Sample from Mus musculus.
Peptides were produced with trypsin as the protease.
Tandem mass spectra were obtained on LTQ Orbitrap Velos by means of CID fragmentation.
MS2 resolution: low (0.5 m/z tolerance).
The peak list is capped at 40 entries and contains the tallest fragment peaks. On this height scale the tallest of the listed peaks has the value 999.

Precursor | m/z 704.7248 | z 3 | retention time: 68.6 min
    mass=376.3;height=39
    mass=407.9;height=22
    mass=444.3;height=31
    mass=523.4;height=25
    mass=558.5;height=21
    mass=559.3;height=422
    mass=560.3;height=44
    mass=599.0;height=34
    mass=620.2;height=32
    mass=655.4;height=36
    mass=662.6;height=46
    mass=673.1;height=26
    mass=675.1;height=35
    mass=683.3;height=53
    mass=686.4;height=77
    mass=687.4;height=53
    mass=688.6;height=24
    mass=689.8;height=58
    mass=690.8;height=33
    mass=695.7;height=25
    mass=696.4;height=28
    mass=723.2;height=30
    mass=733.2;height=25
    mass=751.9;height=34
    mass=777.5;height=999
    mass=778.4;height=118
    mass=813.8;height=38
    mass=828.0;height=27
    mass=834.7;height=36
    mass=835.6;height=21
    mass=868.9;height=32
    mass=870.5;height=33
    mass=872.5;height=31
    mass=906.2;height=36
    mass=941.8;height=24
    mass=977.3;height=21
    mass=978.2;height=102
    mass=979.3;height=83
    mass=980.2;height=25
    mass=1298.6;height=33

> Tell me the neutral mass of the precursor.
Neutral mass = 3 × (m/z − 1.00728) = 2111.153 Da.

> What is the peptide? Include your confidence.
(+229.16)-VDDVRPEVTWYFK(+229.16) (confident)

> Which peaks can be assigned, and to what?
777.5 is y10^2+; 559.3 is b3; 686.4 is y3; 560.3 is b3 M+1; 376.3 is y1; 1298.6 is y8; 868.9 is b12^2+; 872.5 is y4; 444.3 is b2; 523.4 is y2; 407.9 is b5^2+

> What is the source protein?
Prostaglandin F2 receptor negative regulator (Ptgfrn, Q9WV91), residues 306 to 318.

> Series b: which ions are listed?
b2, b3, b5 and b12.

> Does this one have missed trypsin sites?
It has none.